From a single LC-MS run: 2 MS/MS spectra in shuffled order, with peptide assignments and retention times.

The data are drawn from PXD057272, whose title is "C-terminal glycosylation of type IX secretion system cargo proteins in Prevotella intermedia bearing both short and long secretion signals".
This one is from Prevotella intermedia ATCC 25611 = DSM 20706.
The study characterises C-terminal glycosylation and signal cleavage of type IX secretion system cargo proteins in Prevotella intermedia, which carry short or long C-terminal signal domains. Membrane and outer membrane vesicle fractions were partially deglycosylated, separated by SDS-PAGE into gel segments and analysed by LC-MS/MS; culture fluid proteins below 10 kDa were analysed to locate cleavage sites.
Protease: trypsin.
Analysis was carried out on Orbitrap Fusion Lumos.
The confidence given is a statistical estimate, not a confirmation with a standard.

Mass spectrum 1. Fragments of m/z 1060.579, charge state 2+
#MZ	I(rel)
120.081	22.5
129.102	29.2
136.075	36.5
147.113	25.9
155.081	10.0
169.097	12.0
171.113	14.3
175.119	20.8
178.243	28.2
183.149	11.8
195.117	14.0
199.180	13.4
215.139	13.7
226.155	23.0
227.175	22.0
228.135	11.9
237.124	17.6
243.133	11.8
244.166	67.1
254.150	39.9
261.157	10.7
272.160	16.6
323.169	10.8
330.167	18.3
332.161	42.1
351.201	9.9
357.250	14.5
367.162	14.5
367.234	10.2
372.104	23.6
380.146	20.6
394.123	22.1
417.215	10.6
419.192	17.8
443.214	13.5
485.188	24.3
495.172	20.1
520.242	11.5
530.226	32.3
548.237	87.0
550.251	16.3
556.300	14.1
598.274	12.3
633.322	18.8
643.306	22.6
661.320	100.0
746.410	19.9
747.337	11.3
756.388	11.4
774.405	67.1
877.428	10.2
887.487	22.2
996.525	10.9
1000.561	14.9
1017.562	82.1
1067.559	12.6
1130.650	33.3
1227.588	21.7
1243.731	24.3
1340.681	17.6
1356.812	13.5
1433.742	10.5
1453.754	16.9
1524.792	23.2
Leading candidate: GLTYDDVLLIPAYSEILPK
Reliability: 0.99
Other candidates: n/a
Matched peaks: y1-H2O+ at 129.10, Imm-Y at 136.08, y1+ at 147.11, b2+ at 171.11, y2-H2O+ at 226.16, y2+ at 244.17, b3-H2O+ at 254.15, b3+ at 272.16, internal-SEI at 330.17, internal-PAY at 332.16, y3+ at 357.25, internal-TYD at 380.15, internal-YDD at 394.12, b4-H2O+ at 417.22, internal-PAYS at 419.19, internal-DDVL at 443.21, internal-TYDD at 495.17, internal-PAYSE at 548.24, b5+ at 550.25, internal-PAYSEI at 661.32, b8+ at 877.43, y9+ at 1017.56, y10+ at 1130.65, y11+ at 1243.73, y12+ at 1356.81
Elution time: 59.4 minutes

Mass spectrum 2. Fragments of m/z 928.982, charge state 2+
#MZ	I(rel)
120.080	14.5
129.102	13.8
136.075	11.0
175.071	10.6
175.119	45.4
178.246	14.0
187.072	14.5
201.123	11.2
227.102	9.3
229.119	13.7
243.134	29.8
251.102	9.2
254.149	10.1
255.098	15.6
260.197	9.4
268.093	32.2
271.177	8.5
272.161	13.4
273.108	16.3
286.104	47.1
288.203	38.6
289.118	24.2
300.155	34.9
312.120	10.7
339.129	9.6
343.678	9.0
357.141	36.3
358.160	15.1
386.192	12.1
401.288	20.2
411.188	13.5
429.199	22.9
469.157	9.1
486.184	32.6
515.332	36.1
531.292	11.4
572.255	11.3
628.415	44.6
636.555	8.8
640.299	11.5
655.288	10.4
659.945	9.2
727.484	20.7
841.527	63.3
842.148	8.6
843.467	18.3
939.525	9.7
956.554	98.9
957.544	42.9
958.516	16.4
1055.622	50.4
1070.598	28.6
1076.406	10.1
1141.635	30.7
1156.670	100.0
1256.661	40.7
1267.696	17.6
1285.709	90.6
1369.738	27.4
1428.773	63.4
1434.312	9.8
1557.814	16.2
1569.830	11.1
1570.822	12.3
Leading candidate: ADLEE[+14.0157]ETVDNVLNILR
Reliability: 0.90
Other candidates: n/a
Matched peaks: y1+ at 175.12, b2+ at 187.07, internal-TV at 201.12, internal-DL at 229.12, internal-LE at 243.13, internal-EE[+14.0157]-H2O at 255.10, y2-NH3+ at 271.18, a3+ at 272.16, internal-EE[+14.0157] at 273.11, y2+ at 288.20, b3+ at 300.16, internal-DLE at 358.16, internal-LEE[+14.0157] at 386.19, y3+ at 401.29, b4-H2O+ at 411.19, b4+ at 429.20, y4+ at 515.33, b5+ at 572.26, y5+ at 628.42, y6+ at 727.48, y7+ at 841.53, y8-NH3+ at 939.53, y8+ at 956.55, y9+ at 1055.62, y10+ at 1156.67, y11-H2O+ at 1267.70, y11+ at 1285.71, y12+ at 1428.77, y13+ at 1557.81
Elution time: 59.9 minutes